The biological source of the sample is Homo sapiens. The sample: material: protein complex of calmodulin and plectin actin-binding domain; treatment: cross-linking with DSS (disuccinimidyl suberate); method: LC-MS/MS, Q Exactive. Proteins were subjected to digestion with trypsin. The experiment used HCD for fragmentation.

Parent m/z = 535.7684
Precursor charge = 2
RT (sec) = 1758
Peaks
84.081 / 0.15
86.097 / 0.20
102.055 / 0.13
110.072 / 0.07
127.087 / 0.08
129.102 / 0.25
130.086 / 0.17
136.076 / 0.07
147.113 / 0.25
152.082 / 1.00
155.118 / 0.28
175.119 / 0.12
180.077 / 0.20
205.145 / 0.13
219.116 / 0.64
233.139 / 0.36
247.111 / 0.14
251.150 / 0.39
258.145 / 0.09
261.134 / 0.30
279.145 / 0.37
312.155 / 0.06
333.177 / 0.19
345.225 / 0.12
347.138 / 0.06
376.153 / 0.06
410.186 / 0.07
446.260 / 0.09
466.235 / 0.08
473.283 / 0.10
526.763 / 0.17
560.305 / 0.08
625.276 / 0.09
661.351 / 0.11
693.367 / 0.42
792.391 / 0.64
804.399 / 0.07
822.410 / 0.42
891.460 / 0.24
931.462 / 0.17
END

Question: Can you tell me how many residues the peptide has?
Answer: Peptide length = 9 residues.

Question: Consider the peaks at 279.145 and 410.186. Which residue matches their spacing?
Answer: The distance between the peaks is 131.041, which fits the residue mass of methionine (M), 131.040.

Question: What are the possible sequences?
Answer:
* [+42.0106]-HVMTNLGEK | almost certain, 99%

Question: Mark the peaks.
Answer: y1 at 147.11 | y3 at 333.18 | y4 at 446.26 | y5 at 560.31 | y6 at 661.35 | y7 at 792.39 | y8 at 891.46 | b1 at 180.08 | b2 at 279.15 | b3 at 410.19 | b5 at 625.28 | y1-H2O at 129.10 | y1-NH3 at 130.09 | y2-H2O at 258.15 | b2-H2O at 261.13 | a1 at 152.08 | a2 at 251.15 | precursor-H2O++ at 526.76 | internal-MTN at 347.14 | imm. K-NH3 at 84.08 | imm. L/I at 86.10 | imm. E at 102.06 | imm. H at 110.07
Probably co-isolated: M[+15.9949]VEGYQGLR/2 at m/z 534.76, with y1 at 175.12 | b2 at 247.11 | y3 at 345.23 | b3 at 376.15 | y4 at 473.28 | y6 at 693.37 | y7 at 822.41